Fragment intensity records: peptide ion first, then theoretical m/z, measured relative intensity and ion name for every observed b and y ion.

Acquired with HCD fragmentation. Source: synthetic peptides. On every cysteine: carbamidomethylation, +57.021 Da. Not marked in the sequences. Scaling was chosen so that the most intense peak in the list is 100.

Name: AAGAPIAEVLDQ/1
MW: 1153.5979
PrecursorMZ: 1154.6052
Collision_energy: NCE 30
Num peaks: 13
147.076 18 y1
200.103 32 b3
262.103 30 y2
271.140 49 b4
368.193 30 b5
375.187 19 y3
474.256 12 y4
481.277 86 b6
552.314 60 b7
681.357 100 b8
780.425 84 b9
884.472 49 y8
893.509 21 b10

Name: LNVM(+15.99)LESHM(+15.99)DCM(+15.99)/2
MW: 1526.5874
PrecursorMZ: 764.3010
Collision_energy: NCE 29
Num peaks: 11
166.053 40 y1
228.134 100 b2
326.084 43 y2
327.203 32 b3
474.238 33 b4
650.737 23 y10++
812.237 50 y6
941.280 36 y7
1054.364 60 y8
1201.399 34 y9
1300.468 21 y10

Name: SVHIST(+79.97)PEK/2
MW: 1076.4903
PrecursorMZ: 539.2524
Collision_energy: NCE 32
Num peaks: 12
147.113 34 y1
187.108 18 b2
276.155 6 y2
324.167 71 b3
373.208 61 y3
437.251 27 b4
446.202 100 y7++
524.283 6 b5
641.254 20 y5
754.338 33 y6
891.397 21 y7
931.392 7 b8

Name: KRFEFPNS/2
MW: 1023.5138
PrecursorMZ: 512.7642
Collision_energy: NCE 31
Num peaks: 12
106.050 5 y1
220.093 9 y2
285.203 2 b2
317.146 36 y3
354.695 12 b5++
403.221 34 b6++
432.272 3 b3
460.243 14 b7++
464.214 4 y4
561.314 39 b4
708.383 100 b5
919.478 9 b7

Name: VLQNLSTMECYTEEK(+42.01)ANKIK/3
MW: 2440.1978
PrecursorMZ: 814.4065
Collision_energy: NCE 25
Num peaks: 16
147.113 6 y1
213.160 16 b2
341.218 13 b3
455.261 3 b4
568.345 9 b5
713.356 6 y11++
777.877 11 y12++
843.397 11 y13++
893.921 28 y14++
937.437 100 y15++
993.979 32 y16++
1001.563 2 y8
1051.001 64 y17++
1102.610 2 y9
1115.030 51 y18++
1171.572 4 y19++

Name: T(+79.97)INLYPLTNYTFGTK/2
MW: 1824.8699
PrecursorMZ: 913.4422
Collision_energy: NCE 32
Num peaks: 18
147.113 2 y1
248.160 1 y2
295.105 2 b2
305.182 2 y3
409.148 8 b3
452.250 5 y4
522.232 3 b4
553.298 5 y5
571.298 8 y10++
652.830 4 y11++
716.361 4 y6
830.404 5 y7
931.452 9 y8
1044.536 4 y9
1141.589 100 y10
1304.652 23 y11
1417.736 7 y12
1531.779 2 y13

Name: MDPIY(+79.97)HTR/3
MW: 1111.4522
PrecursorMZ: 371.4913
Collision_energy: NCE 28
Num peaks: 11
175.119 18 y1
207.116 3 y3++
247.075 17 b2
276.167 22 y2
328.631 12 y4++
385.173 25 y5++
413.226 24 y3
433.700 91 y6++
491.213 6 y7++
656.255 100 y4
769.339 55 y5

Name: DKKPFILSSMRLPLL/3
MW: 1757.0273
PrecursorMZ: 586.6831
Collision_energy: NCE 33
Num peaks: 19
132.102 100 y1
244.129 23 b2
245.186 24 y2
342.239 9 y3
365.218 11 b6++
372.224 17 b3
421.760 12 b7++
611.424 8 y5
616.345 8 b5
652.363 15 b11++
708.905 45 b12++
729.429 26 b6
742.464 18 y6
813.974 20 b14++
829.496 38 y7
842.513 6 b7
916.528 77 y8
929.545 5 b8
1029.613 15 y9

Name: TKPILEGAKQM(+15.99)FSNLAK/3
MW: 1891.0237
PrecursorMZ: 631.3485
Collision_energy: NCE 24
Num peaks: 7
147.113 1 y1
230.150 23 b2
605.816 3 y11++
670.337 3 y12++
726.879 8 y13++
783.421 3 y14++
831.948 100 y15++

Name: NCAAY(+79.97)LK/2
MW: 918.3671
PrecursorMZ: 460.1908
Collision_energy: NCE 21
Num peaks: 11
147.113 3 y1
260.197 7 y2
275.081 54 b2
346.118 13 b3
403.169 31 y6++
417.155 3 b4
503.227 14 y3
574.264 54 y4
645.301 100 y5
660.185 2 b5
805.331 3 y6

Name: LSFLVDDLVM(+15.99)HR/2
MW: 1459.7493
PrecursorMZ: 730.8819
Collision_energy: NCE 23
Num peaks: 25
175.119 16 y1
201.123 8 b2
312.178 21 y2
348.192 54 b3
451.213 2 y7++
459.213 38 y3
461.276 50 b4
500.748 14 y8++
557.290 43 y9++
558.282 28 y4
560.344 28 b5
630.824 93 y10++
671.366 28 y5
674.340 45 y11++
675.371 14 b6
786.393 38 y6
790.398 15 b7
901.420 100 y7
903.482 7 b8
1000.488 71 y8
1002.551 6 b9
1113.572 16 y9
1149.586 3 b10
1260.641 5 y10
1286.645 5 b11

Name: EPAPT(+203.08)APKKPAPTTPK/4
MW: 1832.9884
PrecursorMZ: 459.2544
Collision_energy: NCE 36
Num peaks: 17
147.113 15 y1
244.166 81 y2
272.160 13 y5++
345.213 12 y3
356.205 29 y7++
420.253 7 y8++
446.261 6 y4
484.300 2 y9++
532.827 40 y10++
543.314 71 y5
568.345 26 y11++
614.351 9 y6
711.404 100 y7
839.499 17 y8
967.594 3 y9
1064.646 21 y10
1135.683 2 y11

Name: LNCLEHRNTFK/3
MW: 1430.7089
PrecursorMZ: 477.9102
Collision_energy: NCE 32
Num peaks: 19
147.113 13 y1
228.134 13 b2
294.181 8 y2
333.190 2 y5++
388.165 7 b3
395.229 3 y3
401.720 17 y6++
466.241 11 y7++
509.272 4 y4
519.251 2 b8++
522.783 17 y8++
602.798 59 y9++
630.292 1 b5
643.309 9 b10++
659.820 100 y10++
665.373 3 y5
802.432 16 y6
931.474 15 y7
1044.558 6 y8